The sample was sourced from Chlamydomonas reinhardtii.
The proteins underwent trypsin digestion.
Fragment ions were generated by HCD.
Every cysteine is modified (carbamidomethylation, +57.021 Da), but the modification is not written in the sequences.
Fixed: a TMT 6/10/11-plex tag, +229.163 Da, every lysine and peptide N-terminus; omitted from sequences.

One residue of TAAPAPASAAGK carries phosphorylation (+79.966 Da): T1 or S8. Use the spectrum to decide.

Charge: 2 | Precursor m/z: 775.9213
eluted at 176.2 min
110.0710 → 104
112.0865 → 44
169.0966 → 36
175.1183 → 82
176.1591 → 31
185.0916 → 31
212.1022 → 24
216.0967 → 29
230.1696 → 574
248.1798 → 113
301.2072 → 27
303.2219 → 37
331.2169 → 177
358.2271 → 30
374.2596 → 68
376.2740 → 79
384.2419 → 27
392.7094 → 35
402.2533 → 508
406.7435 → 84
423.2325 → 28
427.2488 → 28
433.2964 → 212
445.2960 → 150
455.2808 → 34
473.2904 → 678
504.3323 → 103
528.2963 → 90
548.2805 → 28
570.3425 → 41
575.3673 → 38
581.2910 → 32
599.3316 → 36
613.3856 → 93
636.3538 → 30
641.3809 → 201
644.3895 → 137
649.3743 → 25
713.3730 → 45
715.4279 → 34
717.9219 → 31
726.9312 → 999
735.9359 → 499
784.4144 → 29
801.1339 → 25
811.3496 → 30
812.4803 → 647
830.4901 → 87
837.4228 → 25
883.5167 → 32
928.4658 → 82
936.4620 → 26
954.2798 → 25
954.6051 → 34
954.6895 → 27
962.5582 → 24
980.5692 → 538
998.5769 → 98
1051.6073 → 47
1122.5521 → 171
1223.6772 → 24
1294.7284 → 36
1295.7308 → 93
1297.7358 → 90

On the basis of b2 at 402.2533, b3 at 473.2904 and b5 at 641.3809, the site that fits is S8, not T1. It sits on S8: TAAPAPAS[Phospho]AAGK.

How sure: 99%
Matched peaks: p-H3PO4++ (726.9312), b3 (473.2904), y7-H3PO4 (812.4803), whole tag (230.1696), y9-H3PO4 (980.5692), b2 (402.2533), y2 (433.2964), b5 (641.3809), b1 (331.2169), a3 (445.2960), y5-H3PO4 (644.3895), y3 (504.3323), a5 (613.3856), y7-H3PO4++ (406.7435), y1 (376.2740), a2 (374.2596), y10-H3PO4 (1051.6073), b4 (570.3425), y4 (575.3673), a1 (303.2219), int. AP (169.0966), y6-H3PO4 (715.4279), b3-H2O (455.2808), y8-H3PO4 (883.5167), b2-H2O (384.2419)